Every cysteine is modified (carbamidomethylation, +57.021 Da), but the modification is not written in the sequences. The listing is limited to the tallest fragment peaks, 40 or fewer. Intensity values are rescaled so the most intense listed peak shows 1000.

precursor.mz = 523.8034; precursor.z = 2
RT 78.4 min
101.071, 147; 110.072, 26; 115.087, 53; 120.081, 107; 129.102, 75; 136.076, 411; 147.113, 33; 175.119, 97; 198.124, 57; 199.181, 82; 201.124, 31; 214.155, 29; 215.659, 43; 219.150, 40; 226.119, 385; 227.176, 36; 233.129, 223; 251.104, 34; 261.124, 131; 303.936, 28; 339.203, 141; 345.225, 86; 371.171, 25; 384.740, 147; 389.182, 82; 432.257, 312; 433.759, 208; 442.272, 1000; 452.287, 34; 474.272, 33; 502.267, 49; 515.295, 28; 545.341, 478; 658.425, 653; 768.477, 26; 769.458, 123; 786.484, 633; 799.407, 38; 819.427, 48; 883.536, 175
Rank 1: YPQLLSGIR (confidence 0.99)
Calculated mass: 1045.5920 Da | Intensity explained: 91% | Observed mass: 1045.592 Da
Peak annotations: 175.119 (y1), 345.225 (y3), 432.257 (y4), 545.341 (y5), 658.425 (y6), 786.484 (y7), 883.536 (y8), 442.272 (y8++), 261.124 (b2), 389.182 (b3), 502.267 (b4), 768.477 (y7-H2O), 769.458 (y7-NH3), 384.740 (y7-H2O++), 433.759 (y8-NH3++), 371.171 (b3-H2O), 233.129 (a2), 474.272 (a4), 515.295 (prec-NH3++), 198.124 (internal PQ-CO), 199.181 (internal LL-CO), 201.124 (internal LS), 226.119 (internal PQ), 227.176 (internal LL), 339.203 (internal PQL), 452.287 (internal PQLL), 101.071 (imm Q), 136.076 (imm Y)

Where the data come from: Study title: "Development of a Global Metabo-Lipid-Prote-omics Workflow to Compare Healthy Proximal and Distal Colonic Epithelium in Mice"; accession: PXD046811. The sample was sourced from Mus musculus. Sample details: genotype: wild type; health: healthy. Protein cleavage by trypsin. Acquired on Q Exactive HF-X with HCD.